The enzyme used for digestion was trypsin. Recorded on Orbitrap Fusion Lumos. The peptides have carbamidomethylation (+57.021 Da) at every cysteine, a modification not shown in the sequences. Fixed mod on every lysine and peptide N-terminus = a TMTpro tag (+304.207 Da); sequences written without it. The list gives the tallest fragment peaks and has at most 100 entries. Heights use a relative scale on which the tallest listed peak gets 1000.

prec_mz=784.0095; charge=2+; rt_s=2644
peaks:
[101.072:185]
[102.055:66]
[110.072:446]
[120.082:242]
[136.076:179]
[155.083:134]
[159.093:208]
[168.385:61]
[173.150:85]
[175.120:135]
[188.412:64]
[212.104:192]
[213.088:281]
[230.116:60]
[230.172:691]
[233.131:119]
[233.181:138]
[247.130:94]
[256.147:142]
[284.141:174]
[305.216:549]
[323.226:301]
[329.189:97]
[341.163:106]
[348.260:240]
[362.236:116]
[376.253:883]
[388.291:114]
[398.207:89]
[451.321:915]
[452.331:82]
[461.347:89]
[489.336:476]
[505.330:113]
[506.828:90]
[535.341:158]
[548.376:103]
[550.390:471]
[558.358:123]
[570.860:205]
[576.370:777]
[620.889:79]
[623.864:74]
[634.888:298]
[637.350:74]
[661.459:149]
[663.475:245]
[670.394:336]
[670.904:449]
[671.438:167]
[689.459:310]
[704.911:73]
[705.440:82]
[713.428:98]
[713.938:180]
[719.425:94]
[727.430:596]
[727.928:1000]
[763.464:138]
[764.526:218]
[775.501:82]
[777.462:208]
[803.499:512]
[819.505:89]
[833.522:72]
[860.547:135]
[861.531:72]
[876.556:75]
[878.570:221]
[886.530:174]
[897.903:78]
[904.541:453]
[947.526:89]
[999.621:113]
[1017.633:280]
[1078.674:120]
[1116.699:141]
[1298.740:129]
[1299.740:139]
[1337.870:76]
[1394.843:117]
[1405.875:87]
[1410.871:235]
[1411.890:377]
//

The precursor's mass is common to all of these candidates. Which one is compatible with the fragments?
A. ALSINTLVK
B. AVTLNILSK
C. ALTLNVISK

ALSINTLVK, choice A.

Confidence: 99%
Fragment ions: 451.321 is y1; 376.253 is b1; 576.370 is b3; 305.216 is whole tag; 803.499 is b5; 489.336 is b2; 550.390 is y2; 904.541 is b6; 689.459 is b4; 1017.633 is b7; 663.475 is y3; 348.260 is a1; 878.570 is y5; 764.526 is y4; 886.530 is b6-H2O; 671.438 is b4-H2O; 661.459 is a4; 1116.699 is b8; 860.547 is y5-H2O; 558.358 is b3-H2O; 1078.674 is y7; 999.621 is b7-H2O; 548.376 is a3; 461.347 is a2; 775.501 is p-NH3 2+; 876.556 is a6; 861.531 is y5-NH3